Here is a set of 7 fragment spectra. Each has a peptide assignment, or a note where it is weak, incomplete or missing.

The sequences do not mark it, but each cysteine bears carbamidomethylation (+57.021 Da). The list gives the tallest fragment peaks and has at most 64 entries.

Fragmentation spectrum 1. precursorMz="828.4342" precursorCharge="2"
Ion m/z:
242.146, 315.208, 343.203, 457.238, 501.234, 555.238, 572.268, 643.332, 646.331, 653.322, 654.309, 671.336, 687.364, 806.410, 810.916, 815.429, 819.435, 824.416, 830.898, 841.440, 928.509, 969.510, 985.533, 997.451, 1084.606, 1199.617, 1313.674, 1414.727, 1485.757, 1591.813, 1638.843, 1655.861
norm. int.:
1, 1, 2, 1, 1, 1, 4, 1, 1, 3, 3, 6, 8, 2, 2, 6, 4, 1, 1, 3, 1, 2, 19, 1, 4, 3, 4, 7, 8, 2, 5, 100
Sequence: GIATNDVGIQK(lac)DGAPK, 0.75
Labelled peaks: 242.146 b3, 315.208 y3, 343.203 b4, 457.238 b5, 501.234 QK(lac)DG internal, 555.238 b6-NH3, 572.268 b6, 653.322 b7-H2O, 654.309 b7-NH3, 671.336 b7, 687.364 y6, 815.429 y7, 819.435 parent-H2O 2+, 824.416 b9-NH3, 841.440 b9, 928.509 y8, 969.510 b10, 985.533 y9, 1084.606 y10, 1199.617 y11, 1313.674 y12, 1414.727 y13, 1485.757 y14, 1655.861 parent

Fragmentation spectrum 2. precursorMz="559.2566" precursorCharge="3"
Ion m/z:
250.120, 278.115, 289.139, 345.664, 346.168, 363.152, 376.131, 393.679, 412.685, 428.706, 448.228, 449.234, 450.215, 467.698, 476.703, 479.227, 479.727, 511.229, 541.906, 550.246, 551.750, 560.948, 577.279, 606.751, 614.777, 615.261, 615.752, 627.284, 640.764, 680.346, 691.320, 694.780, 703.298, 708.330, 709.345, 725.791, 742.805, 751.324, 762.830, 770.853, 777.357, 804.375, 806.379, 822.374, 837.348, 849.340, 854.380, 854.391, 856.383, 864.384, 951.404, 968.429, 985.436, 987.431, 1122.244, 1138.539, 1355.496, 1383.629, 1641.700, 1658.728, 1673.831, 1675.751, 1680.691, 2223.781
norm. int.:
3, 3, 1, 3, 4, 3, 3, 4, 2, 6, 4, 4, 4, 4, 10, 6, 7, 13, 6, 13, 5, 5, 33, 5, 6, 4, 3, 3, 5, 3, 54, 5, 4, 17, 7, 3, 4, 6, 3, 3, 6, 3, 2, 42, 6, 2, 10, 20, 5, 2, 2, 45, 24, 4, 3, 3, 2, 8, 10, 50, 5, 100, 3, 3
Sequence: HPGDSK(hib)NYNECIR, 0.90
Modified residues: hydroxyisobutyrylation on K6
Explained intensity: 60%
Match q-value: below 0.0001
Labelled peaks: 250.120 NY-CO internal, 278.115 NY internal, 289.139 y4 2+, 345.664 b6-H2O 2+, 346.168 y5 2+, 448.228 y3, 550.246 b9 2+, 577.279 y4, 691.320 y5, 694.780 b11 2+, 708.330 b6, 742.805 b12-NH3 2+, 751.324 b12 2+, 804.375 b7-H2O, 822.374 b7, 837.348 y6-NH3, 854.380 y6, 951.404 y7-NH3, 968.429 y7, 985.436 b8, 1675.751 parent

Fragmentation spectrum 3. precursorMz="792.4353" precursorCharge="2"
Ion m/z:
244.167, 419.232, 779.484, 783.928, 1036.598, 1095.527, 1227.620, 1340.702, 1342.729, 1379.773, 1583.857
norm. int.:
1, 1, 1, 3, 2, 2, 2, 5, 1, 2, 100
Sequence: FGK(hib)EWAHATIIPK, 0.40
Labelled peaks: 244.167 y2, 419.232 b3, 779.484 y7, 783.928 parent-NH3 2+, 1036.598 y9, 1227.620 b10, 1340.702 b11, 1379.773 y11, 1583.857 parent

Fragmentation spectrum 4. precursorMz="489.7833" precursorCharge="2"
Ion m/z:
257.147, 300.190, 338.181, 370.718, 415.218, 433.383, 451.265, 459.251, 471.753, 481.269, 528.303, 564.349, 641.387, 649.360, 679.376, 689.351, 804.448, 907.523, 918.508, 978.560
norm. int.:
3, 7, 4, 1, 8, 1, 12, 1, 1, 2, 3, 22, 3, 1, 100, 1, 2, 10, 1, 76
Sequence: RQRSLYR, 0.55
Labelled peaks: 338.181 y2, 451.265 y3, 481.269 parent-NH3 2+, 528.303 b4, 641.387 b5, 804.448 b6, 978.560 parent

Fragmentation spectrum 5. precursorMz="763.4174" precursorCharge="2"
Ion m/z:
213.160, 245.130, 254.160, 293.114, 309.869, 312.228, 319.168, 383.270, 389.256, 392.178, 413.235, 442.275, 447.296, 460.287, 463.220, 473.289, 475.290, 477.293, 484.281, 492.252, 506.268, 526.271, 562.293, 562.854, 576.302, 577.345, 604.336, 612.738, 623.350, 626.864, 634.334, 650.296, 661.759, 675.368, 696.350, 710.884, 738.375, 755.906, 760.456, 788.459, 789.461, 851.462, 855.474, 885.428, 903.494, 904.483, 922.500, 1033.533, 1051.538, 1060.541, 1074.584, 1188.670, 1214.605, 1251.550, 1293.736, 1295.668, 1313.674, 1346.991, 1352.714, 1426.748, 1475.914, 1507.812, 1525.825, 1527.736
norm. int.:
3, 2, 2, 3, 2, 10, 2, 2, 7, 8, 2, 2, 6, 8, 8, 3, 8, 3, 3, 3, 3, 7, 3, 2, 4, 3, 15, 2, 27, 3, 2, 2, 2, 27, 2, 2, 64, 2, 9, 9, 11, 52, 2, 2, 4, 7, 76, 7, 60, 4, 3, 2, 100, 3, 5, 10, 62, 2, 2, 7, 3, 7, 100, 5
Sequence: VLVYEALDYAK(hib)R, 0.90
Modified residues: hydroxyisobutyrylation on K11
Explained intensity: 86%
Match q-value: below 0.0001
Labelled peaks: 213.160 b2, 293.114 YE internal, 312.228 b3, 389.256 y2, 442.275 y3-H2O, 447.296 a4, 460.287 y3, 463.220 VYEA internal, 475.290 b4, 526.271 y8 2+, 604.336 b5, 623.350 y4, 675.368 b6, 738.375 y5, 760.456 a7, 788.459 b7, 851.462 y6, 903.494 b8, 904.483 y7-H2O, 922.500 y7, 1033.533 y8-H2O, 1051.538 y8, 1214.605 y9, 1295.668 y10-H2O, 1313.674 y10, 1426.748 y11, 1525.825 parent

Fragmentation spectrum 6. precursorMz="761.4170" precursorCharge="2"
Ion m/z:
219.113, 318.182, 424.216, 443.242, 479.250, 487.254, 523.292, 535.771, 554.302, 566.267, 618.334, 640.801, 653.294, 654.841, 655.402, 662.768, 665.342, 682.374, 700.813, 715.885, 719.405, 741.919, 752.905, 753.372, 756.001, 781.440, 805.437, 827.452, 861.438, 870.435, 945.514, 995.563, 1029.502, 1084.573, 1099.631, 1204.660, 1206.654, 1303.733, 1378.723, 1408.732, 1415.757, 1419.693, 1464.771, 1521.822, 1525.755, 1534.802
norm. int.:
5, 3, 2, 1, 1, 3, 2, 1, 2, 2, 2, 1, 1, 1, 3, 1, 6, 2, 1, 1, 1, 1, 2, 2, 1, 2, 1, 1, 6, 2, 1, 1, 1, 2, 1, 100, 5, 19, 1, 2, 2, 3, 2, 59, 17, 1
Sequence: AFVPQK(hib)EIVYNK, 0.35
Labelled peaks: 219.113 b2, 318.182 b3, 424.216 y3, 523.292 y4, 554.302 y8 2+, 682.374 PQK(hib)EI internal, 752.905 parent-NH3 2+, 1204.660 y9, 1303.733 y10

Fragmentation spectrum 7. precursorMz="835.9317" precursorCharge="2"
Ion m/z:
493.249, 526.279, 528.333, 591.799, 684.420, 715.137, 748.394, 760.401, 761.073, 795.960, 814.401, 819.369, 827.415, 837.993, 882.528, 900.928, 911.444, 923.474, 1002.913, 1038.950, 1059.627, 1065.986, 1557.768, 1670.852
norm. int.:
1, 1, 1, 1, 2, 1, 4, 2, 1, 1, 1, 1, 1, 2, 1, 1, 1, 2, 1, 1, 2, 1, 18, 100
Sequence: LPGFK(hib)MYPIDFEK, 0.35
Labelled peaks: 748.394 y6, 760.401 b6, 827.415 parent-NH3 2+, 911.444 y7, 923.474 b7, 1557.768 y12, 1670.852 parent

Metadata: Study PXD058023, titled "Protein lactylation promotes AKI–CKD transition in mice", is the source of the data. This one is from Mus musculus. The study asks whether protein lactylation drives the transition from acute kidney injury to chronic kidney disease in mice. Severe and moderate ischemic AKI models (35 or 25 min bilateral renal ischemia) were compared, and the lactylome of kidney tissue was profiled over time after injury. Digestion of the proteins employed trypsin. The experiment used timsTOF Pro as its mass spectrometer. Fragments with a clear isotope pattern were recalculated as singly charged ions.